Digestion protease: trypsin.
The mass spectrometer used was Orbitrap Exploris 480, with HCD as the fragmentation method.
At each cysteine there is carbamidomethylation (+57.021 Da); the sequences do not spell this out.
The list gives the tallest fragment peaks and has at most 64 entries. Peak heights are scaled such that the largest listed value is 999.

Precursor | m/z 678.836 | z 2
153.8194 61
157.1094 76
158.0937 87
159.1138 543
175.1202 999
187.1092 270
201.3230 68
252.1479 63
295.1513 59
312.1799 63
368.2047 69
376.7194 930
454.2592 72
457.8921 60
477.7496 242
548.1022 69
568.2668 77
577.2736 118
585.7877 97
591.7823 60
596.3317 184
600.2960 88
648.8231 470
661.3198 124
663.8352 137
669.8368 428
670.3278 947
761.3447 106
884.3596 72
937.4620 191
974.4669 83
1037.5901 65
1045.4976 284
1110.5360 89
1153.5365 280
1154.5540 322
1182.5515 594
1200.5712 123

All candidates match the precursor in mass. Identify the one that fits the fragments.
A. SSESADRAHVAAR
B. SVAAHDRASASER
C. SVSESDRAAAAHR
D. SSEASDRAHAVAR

Option C.

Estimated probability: 99%
Annotation: y1-H2O at 157.11 | y1-NH3 at 158.09 | a2 at 159.11 | y1 at 175.12 | b2 at 187.11 | y2-NH3 at 295.15 | y2 at 312.18 | y7-NH3 2+ at 368.20 | y7 2+ at 376.72 | y4 at 454.26 | y9 2+ at 477.75 | y11-NH3 2+ at 577.27 | y11 2+ at 585.79 | b12 2+ at 591.78 | y6 at 596.33 | p-H2O 2+ at 669.84 | p-NH3 2+ at 670.33 | b7 at 761.34 | y9-NH3 at 937.46 | b10 at 974.47 | b11 at 1045.50 | y11-NH3 at 1153.54 | b12 at 1182.55